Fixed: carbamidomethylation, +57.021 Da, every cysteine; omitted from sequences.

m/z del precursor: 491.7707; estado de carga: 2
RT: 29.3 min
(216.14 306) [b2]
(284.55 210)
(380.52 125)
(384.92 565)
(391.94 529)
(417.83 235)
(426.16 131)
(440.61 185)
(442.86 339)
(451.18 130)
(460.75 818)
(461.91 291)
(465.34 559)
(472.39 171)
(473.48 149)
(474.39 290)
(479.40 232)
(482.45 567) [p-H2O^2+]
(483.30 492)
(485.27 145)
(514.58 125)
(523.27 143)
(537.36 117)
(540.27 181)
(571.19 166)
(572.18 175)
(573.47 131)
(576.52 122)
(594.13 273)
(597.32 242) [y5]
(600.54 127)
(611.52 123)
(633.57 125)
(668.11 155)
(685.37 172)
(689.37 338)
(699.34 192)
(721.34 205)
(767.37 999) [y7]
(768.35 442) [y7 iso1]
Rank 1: SQGLNLHTL
Confidence: 95%
Not ruled out: none close
Molecular formula: C42H71N13O14; Theoretical neutral mass: 981.5243 Da; Precursor mass error: +2.5 ppm; Bond coverage: 2 of 8; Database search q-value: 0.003; From protein: Basement membrane-specific heparan sulfate proteoglycan core protein (HSPG2, P98160); Location: 4043-4051; Precursor neutral mass: 981.527 Da; Termini: one end was not made by the enzyme; Order taken from the database: S1-Q2, G3-L4, N5-L9

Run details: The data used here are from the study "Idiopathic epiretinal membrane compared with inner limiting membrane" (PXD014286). This one is from Homo sapiens. Sample details: material: epiretinal membrane; clinical group: idiopathic epiretinal membrane. Protein cleavage by trypsin. Instrument used: Orbitrap Fusion. Fragmentation used: CID. Expect fragment mass errors of up to 0.5 m/z.